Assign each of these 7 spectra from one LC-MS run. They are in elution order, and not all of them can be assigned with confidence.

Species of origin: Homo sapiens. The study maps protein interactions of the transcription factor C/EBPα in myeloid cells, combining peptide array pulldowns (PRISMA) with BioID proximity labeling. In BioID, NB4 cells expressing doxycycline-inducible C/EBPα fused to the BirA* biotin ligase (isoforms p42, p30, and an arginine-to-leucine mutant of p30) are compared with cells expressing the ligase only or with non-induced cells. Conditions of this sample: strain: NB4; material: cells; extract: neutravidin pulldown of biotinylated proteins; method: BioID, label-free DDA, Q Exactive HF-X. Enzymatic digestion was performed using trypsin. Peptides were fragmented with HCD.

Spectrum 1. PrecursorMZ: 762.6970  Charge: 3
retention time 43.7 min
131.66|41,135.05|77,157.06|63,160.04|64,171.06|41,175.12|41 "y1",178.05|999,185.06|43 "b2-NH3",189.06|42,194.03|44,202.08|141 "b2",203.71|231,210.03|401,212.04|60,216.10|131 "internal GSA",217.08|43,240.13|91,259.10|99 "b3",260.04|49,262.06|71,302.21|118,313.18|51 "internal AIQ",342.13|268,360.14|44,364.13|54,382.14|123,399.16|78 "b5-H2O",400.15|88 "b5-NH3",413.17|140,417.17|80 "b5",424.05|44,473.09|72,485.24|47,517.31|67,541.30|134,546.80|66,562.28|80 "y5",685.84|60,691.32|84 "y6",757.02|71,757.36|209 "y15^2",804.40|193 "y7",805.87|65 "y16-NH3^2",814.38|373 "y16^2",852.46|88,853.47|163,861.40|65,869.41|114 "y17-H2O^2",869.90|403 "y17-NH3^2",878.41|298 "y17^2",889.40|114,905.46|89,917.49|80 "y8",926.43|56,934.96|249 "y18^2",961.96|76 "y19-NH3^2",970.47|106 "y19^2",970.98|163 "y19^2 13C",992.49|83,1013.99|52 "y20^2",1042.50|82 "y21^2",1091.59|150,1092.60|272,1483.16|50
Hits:
1) SNGSAIQNGSGGSNHLLEC(+57.02)GGLR selected as M+1 - confident
Modifications: carbamidomethylation on C19 | Formula: C90H149N33O35S | Bonds covered: 12 of 22 | Source protein: Forkhead box protein P1 (FOXP1, Q9H334) | Measured neutral mass: 2285.069 Da (M+1 peak) | Residues the ladder does not order: S1-N2, G9-H15, C19-L22

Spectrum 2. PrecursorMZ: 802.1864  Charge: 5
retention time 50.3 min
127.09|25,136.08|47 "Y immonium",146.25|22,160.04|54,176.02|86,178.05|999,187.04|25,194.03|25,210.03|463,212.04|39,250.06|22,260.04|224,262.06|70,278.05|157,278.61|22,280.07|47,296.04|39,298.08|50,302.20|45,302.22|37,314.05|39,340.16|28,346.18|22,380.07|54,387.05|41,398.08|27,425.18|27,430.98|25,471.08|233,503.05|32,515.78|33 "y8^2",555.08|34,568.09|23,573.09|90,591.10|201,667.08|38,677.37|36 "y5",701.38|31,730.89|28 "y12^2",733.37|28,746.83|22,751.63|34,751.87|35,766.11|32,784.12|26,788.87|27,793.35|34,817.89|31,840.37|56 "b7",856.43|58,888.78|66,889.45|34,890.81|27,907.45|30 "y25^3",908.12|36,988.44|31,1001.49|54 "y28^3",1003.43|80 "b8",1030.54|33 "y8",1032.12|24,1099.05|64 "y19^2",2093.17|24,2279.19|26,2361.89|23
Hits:
1) HEPYGQQYPGQGPPSGQPPYGGHQPGLYPQQPNYKR selected as M+2 - tentative
Measured neutral mass: 4005.896 Da (M+2 peak)

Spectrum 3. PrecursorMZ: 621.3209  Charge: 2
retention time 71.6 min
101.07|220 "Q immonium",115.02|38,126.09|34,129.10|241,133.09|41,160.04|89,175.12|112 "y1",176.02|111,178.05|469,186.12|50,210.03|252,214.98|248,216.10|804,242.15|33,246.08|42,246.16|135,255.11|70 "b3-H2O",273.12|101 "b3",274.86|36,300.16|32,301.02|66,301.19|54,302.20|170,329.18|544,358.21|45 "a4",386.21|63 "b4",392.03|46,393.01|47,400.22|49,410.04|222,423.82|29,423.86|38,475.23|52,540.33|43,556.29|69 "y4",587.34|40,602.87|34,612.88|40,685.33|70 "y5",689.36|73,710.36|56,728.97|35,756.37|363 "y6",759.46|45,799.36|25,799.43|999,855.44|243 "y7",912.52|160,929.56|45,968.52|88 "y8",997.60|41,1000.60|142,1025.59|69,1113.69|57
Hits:
1) GSQLVAESFFR selected as M+1 - confident
Modifications: none | Formula: C56H85N15O17 | Bonds covered: 6 of 10 | Source protein: Transcription factor E2F8 (E2F8, A0AVK6) | Measured neutral mass: 1240.627 Da (M+1 peak) | Residues the ladder does not order: G1-Q3, S8-F10

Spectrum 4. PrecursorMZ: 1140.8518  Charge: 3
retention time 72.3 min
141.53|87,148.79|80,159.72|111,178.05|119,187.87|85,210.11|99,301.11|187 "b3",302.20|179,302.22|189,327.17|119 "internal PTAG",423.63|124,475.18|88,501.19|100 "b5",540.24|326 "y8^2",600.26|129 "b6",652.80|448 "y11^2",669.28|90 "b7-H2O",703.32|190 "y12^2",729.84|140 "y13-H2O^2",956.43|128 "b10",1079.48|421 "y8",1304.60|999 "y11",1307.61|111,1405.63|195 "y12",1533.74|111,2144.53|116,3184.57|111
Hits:
1) NGEAEVSPTAGAEAVSGGGSGTGATPGAPLC(+57.02)C(+57.02)TLC(+57.02)R selected as M+1 - tentative
Measured neutral mass: 3419.534 Da (M+1 peak)

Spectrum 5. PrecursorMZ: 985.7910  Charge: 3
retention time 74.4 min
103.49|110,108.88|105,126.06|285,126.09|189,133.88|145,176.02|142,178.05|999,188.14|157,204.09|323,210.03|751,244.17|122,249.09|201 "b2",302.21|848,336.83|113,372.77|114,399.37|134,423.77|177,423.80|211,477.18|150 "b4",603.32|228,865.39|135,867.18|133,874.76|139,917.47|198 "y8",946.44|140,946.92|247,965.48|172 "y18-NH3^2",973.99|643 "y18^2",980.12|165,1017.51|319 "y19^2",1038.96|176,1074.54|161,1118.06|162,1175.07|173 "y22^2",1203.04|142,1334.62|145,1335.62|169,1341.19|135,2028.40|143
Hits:
1) M(+15.99)TNNEDSLSPTSSTLSNLELDAAEKDR selected as M+1 - tentative
Measured neutral mass: 2954.351 Da (M+1 peak)

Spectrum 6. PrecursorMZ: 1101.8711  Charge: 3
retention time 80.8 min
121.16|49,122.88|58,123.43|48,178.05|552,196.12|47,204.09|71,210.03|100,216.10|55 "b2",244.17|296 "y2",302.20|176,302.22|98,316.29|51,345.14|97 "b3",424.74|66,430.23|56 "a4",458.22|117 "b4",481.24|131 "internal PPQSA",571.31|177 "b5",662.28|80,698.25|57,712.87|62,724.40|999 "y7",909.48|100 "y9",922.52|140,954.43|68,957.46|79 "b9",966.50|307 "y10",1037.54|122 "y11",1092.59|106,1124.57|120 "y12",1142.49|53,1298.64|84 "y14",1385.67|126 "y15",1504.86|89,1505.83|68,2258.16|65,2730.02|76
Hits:
1) SQEILSQGNPFMGVSATAVSSSSAGGQPPQSAPK selected as M+1 - fairly confident
Modifications: none | Formula: C139H224N40O51S | Bonds covered: 13 of 33 | Source protein: Chromodomain-helicase-DNA-binding protein 8 (CHD8, Q9HCK8) | Measured neutral mass: 3302.591 Da (M+1 peak) | Residues the ladder does not order: S1-Q2, S6-N9, P10-V19, G26-Q27, P28-A32, P33-K34

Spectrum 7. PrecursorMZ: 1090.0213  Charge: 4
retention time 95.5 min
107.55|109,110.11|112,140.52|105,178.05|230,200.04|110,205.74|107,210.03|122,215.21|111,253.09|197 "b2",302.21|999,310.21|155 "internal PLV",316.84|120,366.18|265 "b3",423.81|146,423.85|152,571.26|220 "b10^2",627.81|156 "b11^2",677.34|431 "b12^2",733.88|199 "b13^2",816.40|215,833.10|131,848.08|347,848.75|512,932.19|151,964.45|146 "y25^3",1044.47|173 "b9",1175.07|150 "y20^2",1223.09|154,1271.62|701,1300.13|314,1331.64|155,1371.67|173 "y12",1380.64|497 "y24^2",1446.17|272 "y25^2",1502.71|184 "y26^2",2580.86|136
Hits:
1) DHLPPPEEEPLVLMC(+57.02)GPPPMIQ(+0.98)YAC(+57.02)LPNLDHVGHPTER - doubtful
2) DHLPPPEEEPLVLMC(+57.02)GPPPMIQYAC(+57.02)LPNLDHVGHPTER selected as M+1 - doubtful
3) DHLPPPEEEPLVLMC(+57.02)GPPPMIQYAC(+57.02)LPN(+0.98)LDHVGHPTER - doubtful
Measured neutral mass: 4356.056 Da